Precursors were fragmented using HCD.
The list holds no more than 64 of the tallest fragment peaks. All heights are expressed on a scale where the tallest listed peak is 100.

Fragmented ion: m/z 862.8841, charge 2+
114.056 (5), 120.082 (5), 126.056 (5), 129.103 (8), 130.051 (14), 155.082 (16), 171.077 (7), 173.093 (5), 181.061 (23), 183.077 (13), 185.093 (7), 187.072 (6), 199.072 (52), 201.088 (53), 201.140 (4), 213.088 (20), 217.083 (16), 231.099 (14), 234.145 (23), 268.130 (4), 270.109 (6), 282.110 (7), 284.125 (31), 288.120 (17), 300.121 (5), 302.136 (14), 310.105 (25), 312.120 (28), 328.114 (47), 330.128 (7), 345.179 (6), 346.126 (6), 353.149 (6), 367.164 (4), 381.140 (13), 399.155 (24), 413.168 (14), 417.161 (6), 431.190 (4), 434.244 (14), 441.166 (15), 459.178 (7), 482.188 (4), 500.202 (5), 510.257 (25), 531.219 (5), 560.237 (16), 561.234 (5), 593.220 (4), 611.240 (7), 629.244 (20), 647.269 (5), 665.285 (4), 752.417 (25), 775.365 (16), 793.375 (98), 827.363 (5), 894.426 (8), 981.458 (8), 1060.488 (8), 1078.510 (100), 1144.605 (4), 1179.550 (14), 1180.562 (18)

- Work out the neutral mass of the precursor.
  M = (m/z − 1.00728) × 2 = 1723.754 Da.

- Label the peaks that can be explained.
  234.145: y2, 510.257: y4, 793.375: y7, 894.426: y8, 981.458: y9, 1078.510: y10, 1179.550: y11, 217.083: b2, 346.126: b3, 417.161: b4, 129.103: y1-H2O, 345.179: y3-H2O, 775.365: y7-H2O, 1060.488: y10-H2O, 199.072: b2-H2O, 328.114: b3-H2O, 399.155: b4-H2O, 629.244: b6-H2O, 155.082: int(PG), 173.093: int(EA-CO), 183.077: int(EA-H2O), 185.093: int(PS), 187.072: int(GE), 201.088: int(EA), 213.088: int(ET-H2O), 231.099: int(ET), 270.109: int(SEA-H2O), 284.125: int(PGE), 288.120: int(SEA), 302.136: int(AET), 560.237: int(PGEFE), 647.269: int(PGEFES), 120.082: immonium F, 1180.562: y11 isotope

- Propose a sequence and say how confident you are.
  1. ESEAETPSTPGEFESK	very strong, 99%

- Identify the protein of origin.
  Sulfotransferase 4A1 (SULT4A1, Q9BR01), residues 3 to 18.

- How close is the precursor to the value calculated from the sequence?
  From the calculated m/z, 862.8785, an error of +6.5 ppm follows.

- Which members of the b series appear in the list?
  b2, b3 and b4.

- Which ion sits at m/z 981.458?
  Ion: y9. m/z: 981.458. Corresponds to the last 9 residues (STPGEFESK), charge 1+.